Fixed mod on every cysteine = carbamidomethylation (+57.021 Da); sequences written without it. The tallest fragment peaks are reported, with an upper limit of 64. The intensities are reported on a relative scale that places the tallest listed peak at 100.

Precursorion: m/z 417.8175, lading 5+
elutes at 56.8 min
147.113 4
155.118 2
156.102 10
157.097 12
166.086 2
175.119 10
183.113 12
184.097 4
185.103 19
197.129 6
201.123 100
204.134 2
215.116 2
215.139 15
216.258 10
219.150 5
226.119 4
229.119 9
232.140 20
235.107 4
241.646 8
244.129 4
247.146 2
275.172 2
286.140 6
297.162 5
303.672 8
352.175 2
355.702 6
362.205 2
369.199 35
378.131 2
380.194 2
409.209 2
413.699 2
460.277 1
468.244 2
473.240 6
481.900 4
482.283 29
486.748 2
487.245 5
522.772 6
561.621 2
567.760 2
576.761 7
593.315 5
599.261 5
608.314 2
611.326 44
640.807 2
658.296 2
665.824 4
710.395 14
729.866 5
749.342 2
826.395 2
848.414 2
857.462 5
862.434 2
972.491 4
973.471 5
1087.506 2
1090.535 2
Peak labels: internal-GV 157.097, y1 175.119, y3++ 185.103, a2 201.123, y2-NH3 215.116, internal-FV-CO 219.150, b2 229.119, y2 232.140, y4++ 241.646, internal-KD 244.129, internal-FV 247.146, b3 286.140, y5-H2O++ 297.162, y3-NH3 352.175, y6++ 355.702, y3 369.199, internal-DDF 378.131, internal-EIH 380.194, y4 482.283, y8++ 486.748, y5-H2O 593.315, y10++ 608.314, y5 611.326, y11++ 665.824, y6 710.395, y12++ 729.866, y7 857.462, y8 972.491
Rank 1: DLGVEIKDKDDFVEIHGR 0.99
Modifications: none; Explained intensity: 70%; Protein: 3-phosphoshikimate 1-carboxyvinyltransferase (aroA, Q8DUV8); Observed mass: 2084.051 Da; Residues the ladder does not order: D1-L2, V4-I6, K9-D10

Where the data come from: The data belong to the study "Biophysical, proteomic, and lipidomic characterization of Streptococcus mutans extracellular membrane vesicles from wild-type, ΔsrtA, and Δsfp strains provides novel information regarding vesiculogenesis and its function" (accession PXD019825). The sample derives from Streptococcus mutans serotype C. Sample details: material: cytoplasmic membrane; medium: Terleckyj defined medium; genotype: wild type. The proteins underwent trypsin digestion. Analysis was carried out on Q Exactive HF.